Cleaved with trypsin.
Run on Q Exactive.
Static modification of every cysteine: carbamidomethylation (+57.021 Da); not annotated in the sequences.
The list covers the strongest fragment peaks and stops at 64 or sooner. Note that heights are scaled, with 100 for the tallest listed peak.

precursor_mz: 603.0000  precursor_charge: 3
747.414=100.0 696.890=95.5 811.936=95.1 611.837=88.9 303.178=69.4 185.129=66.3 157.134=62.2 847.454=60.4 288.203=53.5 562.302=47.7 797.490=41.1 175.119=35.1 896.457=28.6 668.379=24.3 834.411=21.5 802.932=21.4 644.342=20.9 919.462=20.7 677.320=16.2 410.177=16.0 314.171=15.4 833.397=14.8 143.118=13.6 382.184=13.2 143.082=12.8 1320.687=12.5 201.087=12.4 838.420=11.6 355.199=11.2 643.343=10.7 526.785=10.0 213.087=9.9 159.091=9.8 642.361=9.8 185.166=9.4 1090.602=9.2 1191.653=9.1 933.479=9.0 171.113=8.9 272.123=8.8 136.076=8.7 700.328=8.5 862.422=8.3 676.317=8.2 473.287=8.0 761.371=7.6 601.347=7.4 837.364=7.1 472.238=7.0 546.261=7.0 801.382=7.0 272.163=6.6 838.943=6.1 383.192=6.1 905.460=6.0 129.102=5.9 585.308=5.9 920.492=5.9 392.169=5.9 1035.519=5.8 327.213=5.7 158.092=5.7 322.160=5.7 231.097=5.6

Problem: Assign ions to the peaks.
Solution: y_16++ = 747.414, y_15++ = 696.890, y_17++ = 811.936, y_13++ = 611.837, y_3+ = 303.178, b_2+ = 185.129, a_2+ = 157.134, y_18++ = 847.454, y_12++ = 562.302, y_1+ = 175.119, y_10+ = 896.457, y_14++ = 668.379, y_17-H2O++ = 802.932, b_3+ = 314.171, GI-CO internal = 143.118, AE internal = 201.087, y_11++ = 526.785, ET-H2O internal = 213.087, GI internal = 171.113, b_5+ = 472.238, y_6+ = 546.261, TGI internal = 272.163, y_18-NH3++ = 838.943, VAR internal = 327.213, y_1-NH3+ = 158.092, y_7++ = 322.160, ET internal = 231.097

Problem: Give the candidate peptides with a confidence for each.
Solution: LAETGIVARPVGPGADGAR (0.99)

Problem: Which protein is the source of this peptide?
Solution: GTP pyrophosphokinase ( ATP:GTP 3'-pyrophosphotransferase ppGpp synthetase I (P)ppGpp synthetase) (relA2, Q0RNT9), residues 392 to 410.

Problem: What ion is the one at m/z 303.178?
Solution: m/z 303.178: y_3+, the last 3 residues (GAR), charge 1+.

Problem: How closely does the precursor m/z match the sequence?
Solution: The theoretical value, m/z 602.9989, yields a relative error of +1.9 ppm.

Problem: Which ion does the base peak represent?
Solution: You are looking at y_16++ at m/z 747.414, which corresponds to the last 16 residues (TGIVARPVGPGADGAR), charge 2+.